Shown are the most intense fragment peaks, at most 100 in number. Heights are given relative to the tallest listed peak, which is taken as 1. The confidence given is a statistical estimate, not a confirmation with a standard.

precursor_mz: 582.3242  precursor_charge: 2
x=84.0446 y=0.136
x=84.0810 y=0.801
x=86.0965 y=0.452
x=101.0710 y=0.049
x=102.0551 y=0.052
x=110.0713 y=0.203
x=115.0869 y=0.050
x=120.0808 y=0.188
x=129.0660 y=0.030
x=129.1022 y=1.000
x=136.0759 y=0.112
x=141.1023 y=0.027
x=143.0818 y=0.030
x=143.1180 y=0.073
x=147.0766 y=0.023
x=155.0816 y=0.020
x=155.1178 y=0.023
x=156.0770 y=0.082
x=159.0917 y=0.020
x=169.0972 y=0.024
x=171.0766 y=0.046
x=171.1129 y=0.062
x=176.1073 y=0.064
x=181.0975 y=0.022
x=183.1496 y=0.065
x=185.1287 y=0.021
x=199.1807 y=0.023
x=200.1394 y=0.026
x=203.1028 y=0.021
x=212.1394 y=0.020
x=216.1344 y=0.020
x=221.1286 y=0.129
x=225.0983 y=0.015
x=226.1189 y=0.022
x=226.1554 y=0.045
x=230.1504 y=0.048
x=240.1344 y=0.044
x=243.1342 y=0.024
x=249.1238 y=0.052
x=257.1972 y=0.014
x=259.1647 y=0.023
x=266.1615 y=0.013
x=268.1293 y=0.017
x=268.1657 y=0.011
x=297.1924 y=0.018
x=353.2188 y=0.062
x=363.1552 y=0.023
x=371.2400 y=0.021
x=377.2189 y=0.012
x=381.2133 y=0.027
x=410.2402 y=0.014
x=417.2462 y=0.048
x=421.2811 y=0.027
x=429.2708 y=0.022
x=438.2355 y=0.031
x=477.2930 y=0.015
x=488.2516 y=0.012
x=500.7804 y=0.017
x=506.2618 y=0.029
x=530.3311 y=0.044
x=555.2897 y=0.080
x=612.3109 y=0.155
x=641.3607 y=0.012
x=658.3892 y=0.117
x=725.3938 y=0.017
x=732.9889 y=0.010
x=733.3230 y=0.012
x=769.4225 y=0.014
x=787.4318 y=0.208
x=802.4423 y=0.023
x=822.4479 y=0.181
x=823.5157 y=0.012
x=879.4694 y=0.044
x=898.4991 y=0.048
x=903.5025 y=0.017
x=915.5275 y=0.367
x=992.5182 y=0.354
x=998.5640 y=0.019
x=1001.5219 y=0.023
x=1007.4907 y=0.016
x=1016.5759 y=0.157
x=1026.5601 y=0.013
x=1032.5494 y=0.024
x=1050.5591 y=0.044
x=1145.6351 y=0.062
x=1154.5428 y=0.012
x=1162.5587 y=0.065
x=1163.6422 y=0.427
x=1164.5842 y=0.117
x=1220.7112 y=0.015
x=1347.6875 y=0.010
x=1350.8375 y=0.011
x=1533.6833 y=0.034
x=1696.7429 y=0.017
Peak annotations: 84.0810: immonium K-NH3, 86.0965: immonium L/I, 1163.6422: precursor, 915.5275: y7, 787.4318: y6, 120.0808: immonium F, 1016.5759: y8, 84.0446: immonium E-H2O, 221.1286: a2, 658.3892: y5, 102.0551: immonium E, 249.1238: b2, 101.0710: immonium Q, 898.4991: y7-NH3, 417.2462: y3, 530.3311: y4, 506.2618: b4, 243.1342: y2-H2O, 1032.5494: b8, 998.5640: y8-H2O, 903.5025: b7, 769.4225: y6-H2O, 641.3607: y5-NH3, 377.2189: b3, 488.2516: b4-H2O
Candidate peptides:
* FTKEQIREL 90%
* FTKEQLREL 5%
Mods: none | Precursor mass error: -0.7 ppm | Cleavages seen: 8 of 8 | Observed mass: 1162.634 Da | Residues whose order the peaks leave open: none

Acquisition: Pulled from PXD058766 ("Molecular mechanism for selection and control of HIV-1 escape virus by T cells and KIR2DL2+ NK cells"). The study covers Homo sapiens and Human immunodeficiency virus 1. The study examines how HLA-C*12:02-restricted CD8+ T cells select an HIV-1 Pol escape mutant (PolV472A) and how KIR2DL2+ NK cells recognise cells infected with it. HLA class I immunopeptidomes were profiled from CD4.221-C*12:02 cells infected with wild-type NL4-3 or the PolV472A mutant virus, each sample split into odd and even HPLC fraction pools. Recorded for this sample: strain: CD4.221-C*12:02; material: B lymphoblastoid cells; treatment: HIV-1 NL4-3 PolV472A infection; genotype: virus Pol V472A mutant; time: 3 days post infection; extract: HLA class I peptides (W6/32 immunoprecipitation); fraction: even fraction pool. Protease digestion: not performed. Data acquired on Q Exactive HF.